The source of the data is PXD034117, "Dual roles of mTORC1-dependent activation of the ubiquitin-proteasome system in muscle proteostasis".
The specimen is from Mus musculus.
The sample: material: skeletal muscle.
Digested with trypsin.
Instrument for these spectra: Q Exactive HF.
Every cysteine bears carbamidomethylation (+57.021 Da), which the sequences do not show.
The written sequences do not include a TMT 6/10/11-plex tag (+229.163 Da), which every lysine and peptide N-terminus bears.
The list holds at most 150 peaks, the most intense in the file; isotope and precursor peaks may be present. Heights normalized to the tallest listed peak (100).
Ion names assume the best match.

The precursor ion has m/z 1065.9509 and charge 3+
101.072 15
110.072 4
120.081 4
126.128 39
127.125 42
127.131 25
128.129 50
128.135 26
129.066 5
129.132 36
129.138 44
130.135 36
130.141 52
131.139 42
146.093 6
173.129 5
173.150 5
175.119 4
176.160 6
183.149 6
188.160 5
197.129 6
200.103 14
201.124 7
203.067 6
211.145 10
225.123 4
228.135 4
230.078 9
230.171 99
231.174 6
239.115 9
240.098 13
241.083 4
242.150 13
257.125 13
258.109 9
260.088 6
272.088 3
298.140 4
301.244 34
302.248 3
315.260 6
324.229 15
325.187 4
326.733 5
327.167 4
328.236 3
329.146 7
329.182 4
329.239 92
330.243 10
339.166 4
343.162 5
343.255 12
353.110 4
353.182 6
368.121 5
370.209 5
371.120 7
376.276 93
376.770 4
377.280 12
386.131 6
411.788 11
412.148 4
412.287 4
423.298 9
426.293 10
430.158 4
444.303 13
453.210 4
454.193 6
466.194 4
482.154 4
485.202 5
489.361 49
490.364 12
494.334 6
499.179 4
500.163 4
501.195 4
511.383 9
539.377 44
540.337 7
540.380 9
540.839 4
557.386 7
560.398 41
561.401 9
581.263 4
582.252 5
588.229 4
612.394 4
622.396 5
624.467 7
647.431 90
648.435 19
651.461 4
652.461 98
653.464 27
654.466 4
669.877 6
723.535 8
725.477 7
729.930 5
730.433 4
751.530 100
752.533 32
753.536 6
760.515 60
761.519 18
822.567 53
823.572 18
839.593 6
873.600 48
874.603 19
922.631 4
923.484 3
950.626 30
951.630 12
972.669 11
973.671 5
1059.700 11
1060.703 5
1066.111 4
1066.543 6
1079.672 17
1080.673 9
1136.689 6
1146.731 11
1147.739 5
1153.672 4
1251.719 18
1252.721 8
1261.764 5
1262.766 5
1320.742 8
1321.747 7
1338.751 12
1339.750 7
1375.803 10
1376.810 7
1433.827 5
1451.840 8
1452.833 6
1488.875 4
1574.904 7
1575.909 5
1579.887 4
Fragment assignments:
m/z 376.276: y1 +K
m/z 489.361: y2 +L
m/z 560.398: y3 +A
m/z 647.431: y4 +S
m/z 760.515: y5 +I
m/z 873.600: y6 +I
m/z 972.669: y7 +V
m/z 1059.700: y8 +S
m/z 1146.731: y9 +S
m/z 1261.764: y10 +D
m/z 1375.803: y11 +N
m/z 1488.875: y12 +L
m/z 329.239: b1 +V
m/z 426.293: b2 +P
m/z 539.377: b3 +I
m/z 652.461: b4 +L
m/z 751.530: b5 +V
m/z 822.567: b6 +A
m/z 950.626: b7 +Q
m/z 1079.672: b8 +E
m/z 1136.689: b9 +G
m/z 1251.719: b10 +D
m/z 1338.751: b11 +S
m/z 1451.840: b12 +L
m/z 1579.887: b13 +Q
m/z 1320.742: b11-H2O
m/z 1433.827: b12-H2O
m/z 301.244: a1
m/z 511.383: a3
m/z 624.467: a4
m/z 723.535: a5
m/z 922.631: a7
m/z 173.129: int SL-CO
m/z 183.149: int PI-CO
m/z 200.103: int AQ
m/z 201.124: int SL
m/z 203.067: int DS
m/z 211.145: int PI
m/z 228.135: int LN
m/z 230.078: int ND
m/z 240.098: int QE-H2O
m/z 242.150: int LQ
m/z 257.125: int QQ
m/z 258.109: int QE
m/z 260.088: int GDS
m/z 324.229: int PIL
m/z 329.146: int AQE
m/z 329.182: int SLQ
m/z 343.162: int LND
m/z 370.209: int LQQ
m/z 423.298: int PILV
m/z 430.158: int QEGD
m/z 494.334: int PILVA
m/z 622.396: int PILVAQ
m/z 101.072: imm(Q)
m/z 230.171: intact tag
m/z 126.128: reporter
m/z 127.125: reporter
m/z 127.131: reporter
m/z 128.129: reporter
m/z 128.135: reporter
m/z 129.132: reporter
m/z 129.138: reporter
m/z 130.135: reporter
m/z 130.141: reporter
m/z 131.139: reporter
m/z 231.174: intact tag+i
m/z 302.248: a1+i
m/z 330.243: b1+i
m/z 377.280: y1+i
m/z 490.364: y2+i
m/z 540.380: b3+i
m/z 561.401: y3+i
m/z 648.435: y4+i
m/z 653.464: b4+i
m/z 654.466: b4+2i
m/z 752.533: b5+i
m/z 753.536: b5+2i
m/z 761.519: y5+i
m/z 823.572: b6+i
m/z 874.603: y6+i
m/z 951.630: b7+i
m/z 973.671: y7+i
m/z 1060.703: y8+i
m/z 1080.673: b8+i
m/z 1147.739: y9+i
m/z 1252.721: b10+i
m/z 1262.766: y10+i
m/z 1321.747: b11-H2O+i
m/z 1339.750: b11+i
m/z 1376.810: y11+i
m/z 1452.833: b12+i
Shortlist:
1. VPILVAQEGDSLQQLNDSSVIISALK - secure, 99%
Modifications: only the fixed ones; Precursor error: +4.4 ppm; Backbone bonds with an ion: 25 of 25; From protein: Prostaglandin E synthase 2 (Ptges2, Q8BWM0); Protein positions: 147-172; Organism: Mus musculus